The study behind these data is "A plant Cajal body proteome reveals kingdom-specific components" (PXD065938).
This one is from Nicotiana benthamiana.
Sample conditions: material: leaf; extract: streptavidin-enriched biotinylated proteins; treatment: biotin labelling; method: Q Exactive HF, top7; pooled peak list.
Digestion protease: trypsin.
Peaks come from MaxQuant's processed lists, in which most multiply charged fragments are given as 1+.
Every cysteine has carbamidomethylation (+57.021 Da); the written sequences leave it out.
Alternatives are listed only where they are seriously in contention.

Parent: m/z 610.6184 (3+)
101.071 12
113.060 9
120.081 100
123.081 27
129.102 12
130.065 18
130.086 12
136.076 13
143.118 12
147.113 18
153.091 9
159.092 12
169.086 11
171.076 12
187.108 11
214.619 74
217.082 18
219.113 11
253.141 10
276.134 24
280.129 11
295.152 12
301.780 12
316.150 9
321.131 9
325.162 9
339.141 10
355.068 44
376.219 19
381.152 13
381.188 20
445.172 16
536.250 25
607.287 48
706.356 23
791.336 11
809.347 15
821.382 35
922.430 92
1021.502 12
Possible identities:
1) EDAFFQAVTDVACTQK [high]
Modified residues: only the fixed ones
Molecular formula: C79H120N20O28S
Calculated monoisotopic mass: 1828.8302 Da
Precursor error: +1.8 ppm
Backbone bonds with an ion: 8 of 15
Observed mass: 1828.833 Da
Order not fixed by the main ion series: E1-A7, T14-Q15
Assignments: {"147.113": "y1", "376.219": "y3", "536.250": "y4", "607.287": "y5", "706.356": "y6", "821.382": "y7", "922.430": "y8", "1021.502": "y9", "809.347": "b7", "129.102": "y1-H2O", "130.086": "y1-NH3", "445.172": "b4-H2O", "791.336": "b7-H2O", "217.082": "a2", "219.113": "int. AF", "276.134": "int. FQ", "316.150": "int. VTD", "101.071": "Q immonium", "120.081": "F immonium"}